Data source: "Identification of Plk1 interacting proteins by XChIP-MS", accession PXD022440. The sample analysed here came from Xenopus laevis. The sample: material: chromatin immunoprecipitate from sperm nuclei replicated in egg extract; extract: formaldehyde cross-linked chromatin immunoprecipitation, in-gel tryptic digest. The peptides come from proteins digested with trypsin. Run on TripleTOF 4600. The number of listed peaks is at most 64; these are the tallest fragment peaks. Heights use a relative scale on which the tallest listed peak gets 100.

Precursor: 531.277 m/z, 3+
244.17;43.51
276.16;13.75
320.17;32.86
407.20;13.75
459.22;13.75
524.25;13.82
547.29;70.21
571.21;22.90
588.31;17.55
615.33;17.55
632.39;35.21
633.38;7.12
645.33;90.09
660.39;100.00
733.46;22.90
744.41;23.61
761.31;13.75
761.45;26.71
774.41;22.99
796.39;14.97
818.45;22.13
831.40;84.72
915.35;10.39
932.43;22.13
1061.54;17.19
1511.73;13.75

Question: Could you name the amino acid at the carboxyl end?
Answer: Residue: lysine (K).

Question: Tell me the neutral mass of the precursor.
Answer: Evaluating 3 × (m/z − 1.00728) gives 1590.809 Da.

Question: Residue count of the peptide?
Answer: Peptide length = 14 residues.

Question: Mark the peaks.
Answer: 244.17 (y2 +PK) | 588.31 (y5 +ETN) | 645.33 (y6 +G) | 932.43 (y9 +TGE) | 320.17 (b2 +RY) | 547.29 (b4 +LN) | 660.39 (b5 +L) | 818.45 (b7 +TG) | 407.20 (y8-18^2+) | 744.41 (b6-17) | 632.39 (a5)

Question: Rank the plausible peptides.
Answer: RYLNLTGEGETNPK (confidence 99%)

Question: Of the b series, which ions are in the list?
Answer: b2, b4, b5 and b7.

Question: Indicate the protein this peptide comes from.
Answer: MGC69168 protein (slc25a13.L, Q6PCF1), residues 42 to 55.

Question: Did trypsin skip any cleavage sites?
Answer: Missed sites: 1, after R1.

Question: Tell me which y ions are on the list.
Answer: y2, y5, y6 and y9.